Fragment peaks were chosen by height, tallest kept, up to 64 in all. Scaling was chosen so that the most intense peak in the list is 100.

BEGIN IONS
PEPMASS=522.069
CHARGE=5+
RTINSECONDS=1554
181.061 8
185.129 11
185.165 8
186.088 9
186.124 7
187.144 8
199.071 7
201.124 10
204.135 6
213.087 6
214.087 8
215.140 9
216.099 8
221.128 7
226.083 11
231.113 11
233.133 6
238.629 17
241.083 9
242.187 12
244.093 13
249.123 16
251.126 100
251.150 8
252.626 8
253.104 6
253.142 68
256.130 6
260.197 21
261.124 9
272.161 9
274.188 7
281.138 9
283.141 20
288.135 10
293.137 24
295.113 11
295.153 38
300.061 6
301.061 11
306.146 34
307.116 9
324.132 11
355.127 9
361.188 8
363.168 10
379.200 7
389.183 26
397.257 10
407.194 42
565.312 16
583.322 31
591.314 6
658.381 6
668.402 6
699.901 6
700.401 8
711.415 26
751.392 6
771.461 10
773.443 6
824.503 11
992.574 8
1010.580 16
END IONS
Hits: {"TGFTPGQENEFM[Oxidation]IKWLKGEHIK": "good, 90%"}
Modifications: oxidation on M12 | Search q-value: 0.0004 | Neutral mass: 2605.309 Da | Stretches of unproven order: T1-F3, P5-E10, M12-K14, G18-E19, I21-K22
Assigned peaks: y2-H2O = 242.187 | TPG internal = 256.130 | y2 = 260.197 | PGQ internal = 283.141 | b3-H2O = 288.135 | b3 = 306.146 | GEH internal = 324.132 | a4 = 379.200 | b4-H2O = 389.183 | y3 = 397.257 | b4 = 407.194 | y5-H2O = 565.312 | y5 = 583.322 | y11++ = 699.901 | y11++ isotope = 700.401 | y6 = 711.415 | y12++ = 773.443 | y7 = 824.503 | y8-H2O = 992.574 | y8 = 1010.580

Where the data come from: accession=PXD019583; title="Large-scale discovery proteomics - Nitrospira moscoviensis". The sample comes from Nitrospira moscoviensis. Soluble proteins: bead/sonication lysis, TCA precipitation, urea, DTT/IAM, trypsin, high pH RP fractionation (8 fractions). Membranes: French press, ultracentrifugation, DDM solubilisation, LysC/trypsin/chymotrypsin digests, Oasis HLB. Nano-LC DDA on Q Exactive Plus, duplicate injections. Sample details: strain: M-1; genome: NZ_CP011801.1; material: cells; medium: NOB mineral salts medium with nitrite; setting: membrane bioreactor, steady state; extract: membrane protein fraction (DDM solubilised). The protease here was trypsin.